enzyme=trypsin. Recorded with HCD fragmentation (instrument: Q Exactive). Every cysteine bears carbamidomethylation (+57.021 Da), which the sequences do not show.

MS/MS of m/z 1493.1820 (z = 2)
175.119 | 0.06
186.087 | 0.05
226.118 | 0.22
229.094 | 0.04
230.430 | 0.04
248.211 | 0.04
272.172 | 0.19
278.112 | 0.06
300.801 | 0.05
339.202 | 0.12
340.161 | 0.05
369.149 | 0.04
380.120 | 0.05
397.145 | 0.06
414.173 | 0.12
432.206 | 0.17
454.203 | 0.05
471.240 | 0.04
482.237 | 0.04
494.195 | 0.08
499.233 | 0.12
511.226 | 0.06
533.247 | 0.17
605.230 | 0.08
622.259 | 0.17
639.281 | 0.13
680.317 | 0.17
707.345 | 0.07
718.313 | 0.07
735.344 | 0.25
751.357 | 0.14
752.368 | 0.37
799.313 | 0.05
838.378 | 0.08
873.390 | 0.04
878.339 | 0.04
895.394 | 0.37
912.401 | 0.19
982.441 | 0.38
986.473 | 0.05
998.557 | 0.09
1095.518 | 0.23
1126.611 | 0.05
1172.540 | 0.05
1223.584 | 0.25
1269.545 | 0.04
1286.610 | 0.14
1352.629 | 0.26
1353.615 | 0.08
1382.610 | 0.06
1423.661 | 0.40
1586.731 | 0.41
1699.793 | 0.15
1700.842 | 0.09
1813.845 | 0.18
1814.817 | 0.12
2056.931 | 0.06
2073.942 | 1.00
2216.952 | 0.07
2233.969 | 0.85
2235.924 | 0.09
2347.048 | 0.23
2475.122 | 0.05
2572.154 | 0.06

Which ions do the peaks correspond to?
y1 at 175.12 | b2 at 186.09 | internal PQ at 226.12 | internal NN at 229.09 | y2 at 272.17 | internal YN at 278.11 | internal PQI at 339.20 | internal NPQ at 340.16 | b4-NH3 at 397.15 | b4 at 414.17 | y3 at 432.21 | internal QNNP at 454.20 | b5-NH3 at 494.20 | internal PQIC at 499.23 | b5 at 511.23 | y4 at 533.25 | b6-NH3 at 622.26 | b6 at 639.28 | y5 at 680.32 | b7-NH3 at 735.34 | y6 at 751.36 | b7 at 752.37 | y7 at 838.38 | y8 at 895.39 | b8 at 912.40 | y9 at 982.44 | y10 at 1095.52 | y11 at 1223.58 | b11-NH3 at 1269.55 | y22^2 at 1286.61 | y12 at 1352.63 | b12-NH3 at 1382.61 | y13 at 1423.66 | y14 at 1586.73 | y15 at 1699.79 | y16 at 1813.85 | y18-NH3 at 2056.93 | y18 at 2073.94 | y19-NH3 at 2216.95 | y19 at 2233.97 | y20 at 2347.05 | y21 at 2475.12 | y22 at 2572.15

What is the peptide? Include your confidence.
  GQNNPQICPYNLYAEQLSGSAFTCPR - secure